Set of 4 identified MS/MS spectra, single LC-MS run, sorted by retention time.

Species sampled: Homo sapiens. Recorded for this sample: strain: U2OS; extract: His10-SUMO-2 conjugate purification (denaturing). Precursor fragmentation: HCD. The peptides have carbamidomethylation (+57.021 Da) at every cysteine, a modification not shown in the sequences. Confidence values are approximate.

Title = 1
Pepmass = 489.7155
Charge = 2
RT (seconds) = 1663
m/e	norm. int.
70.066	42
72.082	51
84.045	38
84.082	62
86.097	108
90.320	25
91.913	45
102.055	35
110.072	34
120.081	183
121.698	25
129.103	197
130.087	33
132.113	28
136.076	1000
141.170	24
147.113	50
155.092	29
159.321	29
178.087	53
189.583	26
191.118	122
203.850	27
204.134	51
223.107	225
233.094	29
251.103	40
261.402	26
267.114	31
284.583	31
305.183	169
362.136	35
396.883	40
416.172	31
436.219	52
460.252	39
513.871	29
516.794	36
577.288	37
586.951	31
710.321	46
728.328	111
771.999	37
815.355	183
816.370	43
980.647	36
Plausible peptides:
1) YSEYMTGK (99%)
Monoisotopic mass: 977.4164 Da; Share of listed intensity explained: 64%
Peak assignments: 84.045 immonium E-18, 84.082 immonium K-17, 102.055 immonium E, 129.103 y1-18, 130.087 y1-17, 136.076 immonium Y, 147.113 y1, 204.134 y2, 223.107 a2, 233.094 b2-18, 251.103 b2, 305.183 y3, 362.136 b3-18, 436.219 y4, 710.321 y6-18, 728.328 y6, 815.355 y7

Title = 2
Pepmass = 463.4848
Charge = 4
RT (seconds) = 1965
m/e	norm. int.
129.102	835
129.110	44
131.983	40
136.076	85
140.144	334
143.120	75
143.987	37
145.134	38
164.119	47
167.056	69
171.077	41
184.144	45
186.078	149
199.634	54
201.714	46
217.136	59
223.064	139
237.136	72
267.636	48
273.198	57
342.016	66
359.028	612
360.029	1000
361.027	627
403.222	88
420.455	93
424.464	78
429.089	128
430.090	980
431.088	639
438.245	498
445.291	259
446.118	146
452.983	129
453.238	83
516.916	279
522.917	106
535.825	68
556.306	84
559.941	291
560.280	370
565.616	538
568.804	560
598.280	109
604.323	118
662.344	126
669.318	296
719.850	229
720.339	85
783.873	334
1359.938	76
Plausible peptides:
1) [Carbamyl]-IKEDDAPRTIACPHKG (90%)
Monoisotopic mass: 1849.9105 Da; Share of listed intensity explained: 31%; Protein: Transcriptional repressor protein YY1 (YY1, P25490)
Peak assignments: 129.102 a1, 403.222 y11^3, 424.464 y15^4, 438.245 y4, 522.917 y14^3, 565.616 y15^3, 568.804 y10^2, 598.280 y5, 604.323 y11^2, 669.318 y6, 783.873 y14^2

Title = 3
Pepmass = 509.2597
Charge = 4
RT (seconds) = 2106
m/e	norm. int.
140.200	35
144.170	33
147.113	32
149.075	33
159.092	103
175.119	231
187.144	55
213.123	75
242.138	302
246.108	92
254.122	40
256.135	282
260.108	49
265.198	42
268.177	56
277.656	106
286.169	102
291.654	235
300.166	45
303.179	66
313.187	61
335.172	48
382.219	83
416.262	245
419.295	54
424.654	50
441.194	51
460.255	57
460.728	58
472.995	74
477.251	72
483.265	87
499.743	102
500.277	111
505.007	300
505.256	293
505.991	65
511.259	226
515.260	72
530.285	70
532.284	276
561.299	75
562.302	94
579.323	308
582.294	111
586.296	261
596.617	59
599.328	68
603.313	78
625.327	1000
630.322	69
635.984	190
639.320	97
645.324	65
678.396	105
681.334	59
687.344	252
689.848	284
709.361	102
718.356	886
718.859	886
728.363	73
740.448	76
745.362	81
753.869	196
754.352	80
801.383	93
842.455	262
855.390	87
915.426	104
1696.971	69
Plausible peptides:
1) KRNEAGEWNRDVYIRQ (90%)
Monoisotopic mass: 2033.0191 Da; Share of listed intensity explained: 64%; Protein: Voltage-dependent L-type calcium channel subunit beta-2 (CACNB2, Q08289)
Peak assignments: 159.092 immonium W, 256.135 b4-17^2, 268.177 b2-17, 291.654 b5-17^2, 300.166 b5^2, 303.179 y2, 382.219 b3-17, 416.262 y3, 505.007 prec-17^4, 505.256 prec-17^4 isotope, 511.259 b4-17, 532.284 y8^2, 562.302 y4-17, 579.323 y4, 582.294 b5-17, 599.328 b5, 625.327 y9^2, 635.984 y15^3, 639.320 b6-17, 678.396 y5, 681.334 y10-17^2, 689.848 y10^2, 709.361 y11-18^2, 718.356 y11^2, 718.859 y11^2 isotope, 728.363 b12^2, 745.362 y12-17^2, 753.869 y12^2, 801.383 b13-17^2

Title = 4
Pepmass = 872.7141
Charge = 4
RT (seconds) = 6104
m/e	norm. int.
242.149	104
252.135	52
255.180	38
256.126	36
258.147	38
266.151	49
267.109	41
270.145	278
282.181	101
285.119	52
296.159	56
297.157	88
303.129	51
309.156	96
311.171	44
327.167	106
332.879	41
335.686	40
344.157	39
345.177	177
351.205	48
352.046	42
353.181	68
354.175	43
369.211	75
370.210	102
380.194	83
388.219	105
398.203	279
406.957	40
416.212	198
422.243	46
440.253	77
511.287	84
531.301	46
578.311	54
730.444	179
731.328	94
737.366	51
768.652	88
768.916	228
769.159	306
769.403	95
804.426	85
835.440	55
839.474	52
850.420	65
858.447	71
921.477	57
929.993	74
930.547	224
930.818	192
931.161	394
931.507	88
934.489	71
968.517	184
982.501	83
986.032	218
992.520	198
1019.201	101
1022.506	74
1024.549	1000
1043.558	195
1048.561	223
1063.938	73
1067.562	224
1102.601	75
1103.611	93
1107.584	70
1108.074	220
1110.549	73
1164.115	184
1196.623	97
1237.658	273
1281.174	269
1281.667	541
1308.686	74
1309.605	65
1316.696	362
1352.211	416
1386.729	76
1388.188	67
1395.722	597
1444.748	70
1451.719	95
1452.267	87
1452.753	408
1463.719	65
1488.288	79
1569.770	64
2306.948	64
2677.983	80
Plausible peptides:
1) SSLGAPAISAASFLQDLIHRYGEGDSLTLQQLK picked at isotope +1 (90%)
Monoisotopic mass: 3485.8154 Da; Share of listed intensity explained: 62%; Protein: Metal cation symporter ZIP14 (SLC39A14, Q15043)
Peak assignments: 242.149 internal LQ, 258.147 internal SLG, 270.145 b3-18, 282.181 internal PAI, 297.157 internal GAPA, 327.167 b4-18, 345.177 b4, 369.211 internal PAIS, 370.210 internal LQQ, 388.219 a5, 398.203 b5-18, 416.212 b5, 440.253 internal PAISA, 511.287 internal PAISAA, 730.444 y6, 804.426 y14^2, 930.547 y8, 930.818 y25^3, 931.161 y25^3 isotope, 931.507 b19-18^2, 968.517 y26^3, 986.032 y17^2, 1024.549 y28^3, 1043.558 y18^2, 1102.601 y10, 1103.611 y10 isotope, 1107.584 y19^2, 1164.115 y20^2, 1237.658 y21^2, 1281.174 y22^2, 1281.667 y22^2 isotope, 1316.696 y23^2, 1352.211 y24^2, 1386.729 y25-18^2, 1395.722 y25^2, 1451.719 y13, 1452.267 y26^2